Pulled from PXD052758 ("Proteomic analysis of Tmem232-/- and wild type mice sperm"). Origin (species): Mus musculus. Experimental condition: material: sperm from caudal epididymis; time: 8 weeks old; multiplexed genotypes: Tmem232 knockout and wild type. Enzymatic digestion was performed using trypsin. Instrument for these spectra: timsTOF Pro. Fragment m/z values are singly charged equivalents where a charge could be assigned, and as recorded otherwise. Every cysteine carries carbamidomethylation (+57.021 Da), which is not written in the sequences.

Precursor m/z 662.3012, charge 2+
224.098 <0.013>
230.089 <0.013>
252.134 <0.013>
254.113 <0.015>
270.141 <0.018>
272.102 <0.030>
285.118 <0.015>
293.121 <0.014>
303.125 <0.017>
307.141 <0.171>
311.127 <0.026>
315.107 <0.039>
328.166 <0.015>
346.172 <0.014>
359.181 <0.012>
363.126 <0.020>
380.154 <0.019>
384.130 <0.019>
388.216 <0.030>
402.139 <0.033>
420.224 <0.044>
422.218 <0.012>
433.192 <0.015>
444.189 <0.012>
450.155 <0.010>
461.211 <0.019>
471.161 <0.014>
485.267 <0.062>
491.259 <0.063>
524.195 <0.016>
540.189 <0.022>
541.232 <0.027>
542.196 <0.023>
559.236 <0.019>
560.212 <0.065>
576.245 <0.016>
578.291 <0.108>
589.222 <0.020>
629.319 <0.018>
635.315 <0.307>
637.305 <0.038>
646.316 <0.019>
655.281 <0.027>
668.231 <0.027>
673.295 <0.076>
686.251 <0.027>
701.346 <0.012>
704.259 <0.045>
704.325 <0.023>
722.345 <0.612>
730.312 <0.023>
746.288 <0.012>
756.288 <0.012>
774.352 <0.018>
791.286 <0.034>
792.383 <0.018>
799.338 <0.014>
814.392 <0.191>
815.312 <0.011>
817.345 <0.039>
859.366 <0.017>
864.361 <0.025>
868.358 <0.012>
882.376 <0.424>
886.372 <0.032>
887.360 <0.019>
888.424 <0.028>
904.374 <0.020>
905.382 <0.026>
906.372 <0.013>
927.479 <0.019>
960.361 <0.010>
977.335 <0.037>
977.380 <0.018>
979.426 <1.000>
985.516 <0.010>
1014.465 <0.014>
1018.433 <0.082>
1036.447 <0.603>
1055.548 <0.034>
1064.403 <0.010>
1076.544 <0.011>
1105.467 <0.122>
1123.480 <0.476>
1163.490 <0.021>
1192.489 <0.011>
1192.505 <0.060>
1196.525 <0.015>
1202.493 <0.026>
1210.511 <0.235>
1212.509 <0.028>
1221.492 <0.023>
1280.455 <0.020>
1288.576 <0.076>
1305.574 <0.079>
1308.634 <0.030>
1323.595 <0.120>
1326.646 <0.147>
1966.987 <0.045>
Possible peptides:
- ISSGPCSGSALCK, almost certain, 99%
Mods: only the fixed ones | Formula: C52H90N16O20S2 | Theoretical neutral mass: 1322.5959 Da | Mass error: -6.1 ppm | Matched intensity: 70% | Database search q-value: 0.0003 | Protein match: Tektin-5 (Tekt5, G5E8A8) | Residues: 502-514 | Taxon: Mus musculus | Residues whose order the peaks leave open: C12-K13
Explained peaks: b3-H2O+ 270.141 | internal SGSA 303.125 | y2+ 307.141 | internal GPC 315.107 | internal SGPC 402.139 | y3+ 420.224 | y4+ 491.259 | internal PCSGSA 560.212 | y5+ 578.291 | y6+ 635.315 | y7+ 722.345 | y8-H2O+ 864.361 | y8+ 882.376 | b10-H2O+ 886.372 | b10+ 904.374 | y9+ 979.426 | y10-H2O+ 1018.433 | y10+ 1036.447 | y11-H2O+ 1105.467 | y11+ 1123.480 | y12-H2O+ 1192.505 | y12+ 1210.511 | precursor+ 1323.595